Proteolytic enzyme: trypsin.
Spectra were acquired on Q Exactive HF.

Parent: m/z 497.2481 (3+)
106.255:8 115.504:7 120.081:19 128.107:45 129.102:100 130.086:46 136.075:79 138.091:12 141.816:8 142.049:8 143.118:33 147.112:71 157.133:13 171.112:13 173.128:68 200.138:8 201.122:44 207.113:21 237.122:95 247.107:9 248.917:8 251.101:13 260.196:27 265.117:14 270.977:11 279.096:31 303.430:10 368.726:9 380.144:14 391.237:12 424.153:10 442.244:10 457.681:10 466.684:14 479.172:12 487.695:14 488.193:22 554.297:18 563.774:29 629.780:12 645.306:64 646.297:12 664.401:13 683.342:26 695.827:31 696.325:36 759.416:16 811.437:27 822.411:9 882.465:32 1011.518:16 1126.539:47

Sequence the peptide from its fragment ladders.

Taking the precursor at m/z 497.2481 with its charge of 3+, we get a neutral mass of 1488.722 Da.

Reading the y ions from the C-terminus, with water plus a proton (19.018) as the start:
y1 147.112: +128.094 = K
y2 260.196: +113.084 = L/I
y3 391.237: +131.041 = M
y4 554.297: +163.060 = Y
y5 683.342: +129.045 = E
y6 811.437: +128.095 = K
y7 882.465: +71.028 = A
y8 1011.518: +129.053 = E
y9 1126.539: +115.021 = D
Remaining mass between the last y ion and MH+: 363.19 = a gap of unknown composition

That gives {363.19}DEAKEYMLK; these steps do not settle the rest. Mass does not tell L from I, so L stands for either.

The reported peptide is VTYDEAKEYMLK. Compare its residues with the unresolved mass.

- VTY: calculated 363.179, observed 363.19
The peptide's calculated mass is 1488.717 Da.

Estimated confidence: 0.99
Peaks accounted for: y1-H2O 129.102, int. TY-CO 237.122, immonium Y 136.075, y1 147.112, a2 173.128, y10++ 645.306, y9 1126.539, y1-NH3 130.086, b2 201.122, y11++ isotope 696.325, y7 882.465, y11++ 695.827, int. YD 279.096, y9++ 563.774, y2 260.196, y6 811.437, y5 683.342, y4 554.297, y8 1011.518, int. TYD 380.144, int. TY 265.117, int. YD-CO 251.101, int. YDEA 479.172, y3 391.237, int. EYM 424.153, int. TY-H2O 247.107, int. AK 200.138